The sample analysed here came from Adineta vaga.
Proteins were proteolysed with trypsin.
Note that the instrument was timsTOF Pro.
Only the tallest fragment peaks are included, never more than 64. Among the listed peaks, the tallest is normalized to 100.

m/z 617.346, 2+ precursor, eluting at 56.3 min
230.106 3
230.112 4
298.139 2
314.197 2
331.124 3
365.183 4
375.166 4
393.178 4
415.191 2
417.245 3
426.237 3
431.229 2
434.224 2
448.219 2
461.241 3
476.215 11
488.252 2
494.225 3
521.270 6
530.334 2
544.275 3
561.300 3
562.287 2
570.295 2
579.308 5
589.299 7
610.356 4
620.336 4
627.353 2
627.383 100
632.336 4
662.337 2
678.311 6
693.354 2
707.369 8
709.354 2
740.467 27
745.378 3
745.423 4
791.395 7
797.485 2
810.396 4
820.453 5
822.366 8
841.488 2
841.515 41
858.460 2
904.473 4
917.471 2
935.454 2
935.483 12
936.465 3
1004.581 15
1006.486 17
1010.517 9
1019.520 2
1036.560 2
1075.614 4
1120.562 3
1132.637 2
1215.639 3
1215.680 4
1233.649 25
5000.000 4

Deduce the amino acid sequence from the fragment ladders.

At charge 2+, a precursor m/z of 617.346 gives a neutral mass of 1232.677 Da.

y fragments, read from the C-terminus, starting with one water and one proton (19.018):
y(n) 417.245: +398.227 = a gap, left open
y(n) 530.334: +113.089 = L/I
y(n) 627.383: +97.049 = P
y(n) 740.467: +113.084 = L/I
y(n) 841.515: +101.048 = T
y(n) 1004.581: +163.066 = Y
y(n) 1075.614: +71.033 = A
y(n) 1132.637: +57.023 = G
Going from the last y ion to the whole peptide (MH+): 101.05 = T

b ions, from the N-terminus, starting at a proton (1.007):
b(n) 230.112: +229.105 = a gap consistent with Q + T
b(n) 393.178: +163.066 = Y
b(n) 494.225: +101.047 = T

From these steps alone: TGAYTLPL<398.227>. I and L are not distinguished.

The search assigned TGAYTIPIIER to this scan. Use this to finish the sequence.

398.227 = IER (calculated 398.228)
Calculated mass 1232.676 Da; observed 1232.677 Da.

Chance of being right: 99%
Annotated peaks:
* 230.112 = b3
* 314.197 = y5^2
* 365.183 = a4
* 375.166 = b4-H2O
* 393.178 = b4
* 417.245 = y3
* 476.215 = b5-H2O
* 494.225 = b5
* 530.334 = y4
* 589.299 = b6-H2O
* 610.356 = y5-NH3
* 627.383 = y5
* 740.467 = y6
* 841.515 = y7
* 1004.581 = y8
* 1075.614 = y9
* 1132.637 = y10
Probable co-eluting peptide: LLAIC(+57.02)DITADK/2 at m/z 616.83, with y4 434.224, y6 662.337, y7 822.366, y8 935.454, y9 1006.486